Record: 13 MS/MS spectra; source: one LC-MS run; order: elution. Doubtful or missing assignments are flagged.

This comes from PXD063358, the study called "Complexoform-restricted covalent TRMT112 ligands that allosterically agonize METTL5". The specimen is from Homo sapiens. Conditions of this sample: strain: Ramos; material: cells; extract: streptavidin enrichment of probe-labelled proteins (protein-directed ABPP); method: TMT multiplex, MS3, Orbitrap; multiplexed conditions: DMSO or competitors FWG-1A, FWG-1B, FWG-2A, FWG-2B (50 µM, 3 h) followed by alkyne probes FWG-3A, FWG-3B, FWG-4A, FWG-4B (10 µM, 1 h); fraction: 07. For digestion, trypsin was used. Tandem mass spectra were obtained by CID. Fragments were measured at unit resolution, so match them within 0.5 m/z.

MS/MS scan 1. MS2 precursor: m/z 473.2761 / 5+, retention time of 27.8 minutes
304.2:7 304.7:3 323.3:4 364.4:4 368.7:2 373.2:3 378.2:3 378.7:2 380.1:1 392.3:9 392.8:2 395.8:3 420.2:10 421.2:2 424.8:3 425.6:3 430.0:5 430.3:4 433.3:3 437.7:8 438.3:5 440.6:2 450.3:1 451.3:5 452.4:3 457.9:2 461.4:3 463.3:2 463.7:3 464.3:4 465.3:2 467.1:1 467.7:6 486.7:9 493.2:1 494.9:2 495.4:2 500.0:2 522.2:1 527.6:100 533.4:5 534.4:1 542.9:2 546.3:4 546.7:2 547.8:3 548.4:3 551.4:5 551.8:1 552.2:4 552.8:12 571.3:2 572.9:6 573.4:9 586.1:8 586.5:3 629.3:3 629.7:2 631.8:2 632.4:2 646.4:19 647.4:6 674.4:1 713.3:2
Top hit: no peptide assigned

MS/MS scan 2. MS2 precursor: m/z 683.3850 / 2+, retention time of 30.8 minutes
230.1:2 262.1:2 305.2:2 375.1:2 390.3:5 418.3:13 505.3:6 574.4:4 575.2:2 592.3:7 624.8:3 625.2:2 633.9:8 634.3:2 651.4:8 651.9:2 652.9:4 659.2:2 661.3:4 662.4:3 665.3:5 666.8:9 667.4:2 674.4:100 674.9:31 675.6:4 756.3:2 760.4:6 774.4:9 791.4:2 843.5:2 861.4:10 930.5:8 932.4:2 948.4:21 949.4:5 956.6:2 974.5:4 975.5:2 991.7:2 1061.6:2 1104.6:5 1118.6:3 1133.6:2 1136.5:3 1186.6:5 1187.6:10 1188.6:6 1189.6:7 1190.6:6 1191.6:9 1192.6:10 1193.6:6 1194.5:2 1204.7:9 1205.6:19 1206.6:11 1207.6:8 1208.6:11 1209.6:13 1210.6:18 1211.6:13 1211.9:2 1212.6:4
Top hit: [TMTpro]-ISAATNLSER (0.35)
Interpreted peaks: y8 (861.4) | y9 (948.4) | b1 (418.3) | b2 (505.3) | b7 (975.5) | b9 (1191.6) | y9-H2O (930.5) | a1 (390.3) | precursor-H2O++ (674.4) | y9 isotope (949.4)

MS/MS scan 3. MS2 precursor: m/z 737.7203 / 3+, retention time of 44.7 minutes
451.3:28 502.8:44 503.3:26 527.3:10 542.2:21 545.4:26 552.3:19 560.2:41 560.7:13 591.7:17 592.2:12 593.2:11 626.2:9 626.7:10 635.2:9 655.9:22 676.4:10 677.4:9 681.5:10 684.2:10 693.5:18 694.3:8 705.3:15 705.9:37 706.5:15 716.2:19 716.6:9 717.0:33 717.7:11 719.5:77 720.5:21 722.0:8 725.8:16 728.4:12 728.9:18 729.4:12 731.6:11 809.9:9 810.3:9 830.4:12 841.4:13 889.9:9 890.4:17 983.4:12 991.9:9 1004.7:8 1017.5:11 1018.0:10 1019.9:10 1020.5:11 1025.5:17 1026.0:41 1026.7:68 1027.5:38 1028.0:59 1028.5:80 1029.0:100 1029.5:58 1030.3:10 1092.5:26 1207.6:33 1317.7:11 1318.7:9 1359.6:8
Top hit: [TMTpro]-SSNPSISDDSYFRK[TMTpro] (0.60)
Interpreted peaks: y1 (451.3) | y5 (1004.7) | y5++ (502.8) | y6++ (560.2) | y11++ (810.3) | b6 (890.4) | b8 (1092.5) | b9 (1207.6) | b11++ (729.4)

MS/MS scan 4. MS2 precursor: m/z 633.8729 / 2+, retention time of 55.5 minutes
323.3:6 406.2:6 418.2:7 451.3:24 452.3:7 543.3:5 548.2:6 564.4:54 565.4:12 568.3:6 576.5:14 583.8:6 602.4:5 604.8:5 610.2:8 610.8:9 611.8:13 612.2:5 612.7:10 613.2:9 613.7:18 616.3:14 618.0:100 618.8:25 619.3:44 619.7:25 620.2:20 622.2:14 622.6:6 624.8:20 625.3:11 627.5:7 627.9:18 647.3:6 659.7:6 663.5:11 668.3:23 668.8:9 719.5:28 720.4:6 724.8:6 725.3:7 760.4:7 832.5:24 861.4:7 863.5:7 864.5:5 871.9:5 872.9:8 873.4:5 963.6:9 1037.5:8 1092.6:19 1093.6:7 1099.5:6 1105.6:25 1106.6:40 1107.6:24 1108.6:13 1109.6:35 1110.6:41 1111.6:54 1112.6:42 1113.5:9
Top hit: [TMTpro]-TTLVIMER (0.90)
Mods: a TMTpro tag on the N-terminus
Bonds covered: 7 of 7
Stretches of unproven order: none
Interpreted peaks: y4 (548.2) | y5 (647.3) | y6 (760.4) | y7 (861.4) | b1 (406.2) | b4 (719.5) | b5 (832.5) | b6 (963.6) | b7 (1092.6) | y3-NH3 (418.2) | b3-H2O (602.4) | precursor-H2O++ (624.8) | b4 isotope (720.4) | b7 isotope (1093.6)

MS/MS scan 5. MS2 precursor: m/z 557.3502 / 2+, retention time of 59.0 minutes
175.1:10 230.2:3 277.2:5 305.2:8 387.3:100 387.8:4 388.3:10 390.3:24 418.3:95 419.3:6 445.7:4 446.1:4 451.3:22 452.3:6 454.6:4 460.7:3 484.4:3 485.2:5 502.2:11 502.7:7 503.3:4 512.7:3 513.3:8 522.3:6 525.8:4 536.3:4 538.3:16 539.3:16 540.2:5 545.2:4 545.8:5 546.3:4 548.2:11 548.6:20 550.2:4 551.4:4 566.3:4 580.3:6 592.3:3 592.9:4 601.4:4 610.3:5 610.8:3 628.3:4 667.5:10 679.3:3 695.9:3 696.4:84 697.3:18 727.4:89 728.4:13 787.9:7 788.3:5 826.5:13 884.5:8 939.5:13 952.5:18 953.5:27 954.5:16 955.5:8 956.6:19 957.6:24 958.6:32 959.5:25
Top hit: [TMTpro]-LPPDVLR (0.65)
Interpreted peaks: y1 (175.1) | y3 (387.3) | y4 (502.2) | y6 (696.4) | b1 (418.3) | b4 (727.4) | b5 (826.5) | b6 (939.5) | y4-H2O (484.4) | y4-NH3 (485.2) | y6-NH3 (679.3) | a1 (390.3) | precursor-H2O++ (548.6) | b1 isotope (419.3) | y6 isotope (697.3) | b4 isotope (728.4)

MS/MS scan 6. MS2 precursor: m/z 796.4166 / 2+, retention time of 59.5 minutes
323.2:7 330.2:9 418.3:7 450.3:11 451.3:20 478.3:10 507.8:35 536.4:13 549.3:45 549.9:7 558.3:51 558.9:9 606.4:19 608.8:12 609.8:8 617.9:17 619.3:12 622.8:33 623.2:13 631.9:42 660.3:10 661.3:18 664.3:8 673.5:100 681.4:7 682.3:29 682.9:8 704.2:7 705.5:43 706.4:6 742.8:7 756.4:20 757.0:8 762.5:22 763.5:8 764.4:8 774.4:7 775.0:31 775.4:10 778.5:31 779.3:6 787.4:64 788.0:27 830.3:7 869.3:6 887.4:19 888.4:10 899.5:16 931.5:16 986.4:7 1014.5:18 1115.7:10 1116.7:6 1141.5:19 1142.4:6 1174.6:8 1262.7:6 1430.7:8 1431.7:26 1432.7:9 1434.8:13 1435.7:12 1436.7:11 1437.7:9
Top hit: none found

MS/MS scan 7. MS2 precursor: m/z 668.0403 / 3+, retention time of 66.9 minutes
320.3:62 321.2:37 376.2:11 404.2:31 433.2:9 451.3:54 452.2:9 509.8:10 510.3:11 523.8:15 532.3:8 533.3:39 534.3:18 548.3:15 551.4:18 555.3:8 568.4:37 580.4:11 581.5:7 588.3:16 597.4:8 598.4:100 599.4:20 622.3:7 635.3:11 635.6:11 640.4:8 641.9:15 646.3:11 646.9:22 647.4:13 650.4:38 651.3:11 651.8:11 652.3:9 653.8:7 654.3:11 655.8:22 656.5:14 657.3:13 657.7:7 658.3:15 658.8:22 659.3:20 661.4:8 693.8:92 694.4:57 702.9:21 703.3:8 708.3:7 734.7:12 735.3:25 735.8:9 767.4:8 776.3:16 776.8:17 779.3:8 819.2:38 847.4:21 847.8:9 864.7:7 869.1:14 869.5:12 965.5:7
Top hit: not identified

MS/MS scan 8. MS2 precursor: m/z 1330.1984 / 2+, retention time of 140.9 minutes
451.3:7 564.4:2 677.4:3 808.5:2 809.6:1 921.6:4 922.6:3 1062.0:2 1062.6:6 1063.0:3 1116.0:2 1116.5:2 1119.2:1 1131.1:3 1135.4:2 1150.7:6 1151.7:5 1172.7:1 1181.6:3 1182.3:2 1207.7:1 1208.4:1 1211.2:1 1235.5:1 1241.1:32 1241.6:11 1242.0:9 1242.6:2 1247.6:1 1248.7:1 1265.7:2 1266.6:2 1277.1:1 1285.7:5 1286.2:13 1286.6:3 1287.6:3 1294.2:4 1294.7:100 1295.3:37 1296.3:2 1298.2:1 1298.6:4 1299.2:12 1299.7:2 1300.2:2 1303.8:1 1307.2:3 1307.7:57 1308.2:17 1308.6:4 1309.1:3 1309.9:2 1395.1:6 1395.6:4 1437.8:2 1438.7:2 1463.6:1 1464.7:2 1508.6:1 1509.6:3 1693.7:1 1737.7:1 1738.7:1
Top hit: no peptide assigned

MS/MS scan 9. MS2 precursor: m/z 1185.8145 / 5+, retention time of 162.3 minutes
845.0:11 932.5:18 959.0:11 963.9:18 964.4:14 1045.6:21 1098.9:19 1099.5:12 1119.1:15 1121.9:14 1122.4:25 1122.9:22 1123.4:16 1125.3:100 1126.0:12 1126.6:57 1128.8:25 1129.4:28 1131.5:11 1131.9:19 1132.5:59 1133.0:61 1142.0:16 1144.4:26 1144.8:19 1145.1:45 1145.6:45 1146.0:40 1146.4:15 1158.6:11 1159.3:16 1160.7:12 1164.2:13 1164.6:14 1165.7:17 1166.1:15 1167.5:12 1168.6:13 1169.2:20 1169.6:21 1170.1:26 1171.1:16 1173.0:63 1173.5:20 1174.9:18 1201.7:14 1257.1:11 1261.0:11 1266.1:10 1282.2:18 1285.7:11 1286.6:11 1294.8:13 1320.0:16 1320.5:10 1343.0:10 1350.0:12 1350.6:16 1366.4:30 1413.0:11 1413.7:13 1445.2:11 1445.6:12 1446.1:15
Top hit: none found

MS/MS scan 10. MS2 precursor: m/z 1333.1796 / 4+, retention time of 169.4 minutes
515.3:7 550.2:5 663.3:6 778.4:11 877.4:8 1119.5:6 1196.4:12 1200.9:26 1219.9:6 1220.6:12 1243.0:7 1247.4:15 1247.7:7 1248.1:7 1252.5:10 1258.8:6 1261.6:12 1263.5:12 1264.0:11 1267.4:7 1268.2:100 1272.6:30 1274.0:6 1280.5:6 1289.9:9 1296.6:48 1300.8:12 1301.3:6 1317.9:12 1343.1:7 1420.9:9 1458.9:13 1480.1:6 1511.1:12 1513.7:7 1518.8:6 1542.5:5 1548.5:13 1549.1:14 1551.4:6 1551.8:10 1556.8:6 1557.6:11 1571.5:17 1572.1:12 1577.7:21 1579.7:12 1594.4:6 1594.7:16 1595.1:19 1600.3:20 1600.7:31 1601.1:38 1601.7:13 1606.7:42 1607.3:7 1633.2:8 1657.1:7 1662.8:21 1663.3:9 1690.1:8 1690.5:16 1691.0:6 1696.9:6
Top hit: no confident match

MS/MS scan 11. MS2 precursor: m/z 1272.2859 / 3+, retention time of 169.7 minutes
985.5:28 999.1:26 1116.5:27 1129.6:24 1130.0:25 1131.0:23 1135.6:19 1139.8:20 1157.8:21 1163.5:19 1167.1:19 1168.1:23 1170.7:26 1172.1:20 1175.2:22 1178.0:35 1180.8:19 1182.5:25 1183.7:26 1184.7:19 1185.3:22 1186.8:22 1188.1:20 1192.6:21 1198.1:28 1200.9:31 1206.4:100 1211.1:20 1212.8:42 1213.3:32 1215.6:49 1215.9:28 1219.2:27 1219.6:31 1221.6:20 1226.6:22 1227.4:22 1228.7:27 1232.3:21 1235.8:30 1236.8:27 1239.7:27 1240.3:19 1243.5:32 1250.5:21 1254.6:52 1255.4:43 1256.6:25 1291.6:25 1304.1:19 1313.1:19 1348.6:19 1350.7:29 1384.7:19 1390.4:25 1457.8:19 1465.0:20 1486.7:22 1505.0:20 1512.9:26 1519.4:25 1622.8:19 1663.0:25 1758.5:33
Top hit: no reliable match

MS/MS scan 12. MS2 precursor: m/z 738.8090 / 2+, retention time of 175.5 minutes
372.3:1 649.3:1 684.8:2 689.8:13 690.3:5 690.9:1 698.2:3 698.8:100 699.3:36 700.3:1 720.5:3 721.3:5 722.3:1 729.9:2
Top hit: none found

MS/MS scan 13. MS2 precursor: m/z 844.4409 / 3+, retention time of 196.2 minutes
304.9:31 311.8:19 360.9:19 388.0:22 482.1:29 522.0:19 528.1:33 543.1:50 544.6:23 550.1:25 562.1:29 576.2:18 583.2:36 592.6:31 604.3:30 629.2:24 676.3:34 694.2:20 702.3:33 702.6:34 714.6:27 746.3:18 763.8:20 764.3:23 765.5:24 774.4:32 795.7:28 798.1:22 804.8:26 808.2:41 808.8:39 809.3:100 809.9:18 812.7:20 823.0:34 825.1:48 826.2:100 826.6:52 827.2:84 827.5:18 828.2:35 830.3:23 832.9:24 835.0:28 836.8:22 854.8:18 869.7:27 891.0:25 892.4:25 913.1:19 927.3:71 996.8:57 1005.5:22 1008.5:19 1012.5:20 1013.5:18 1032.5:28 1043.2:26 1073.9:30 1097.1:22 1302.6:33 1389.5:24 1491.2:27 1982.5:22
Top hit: no confident match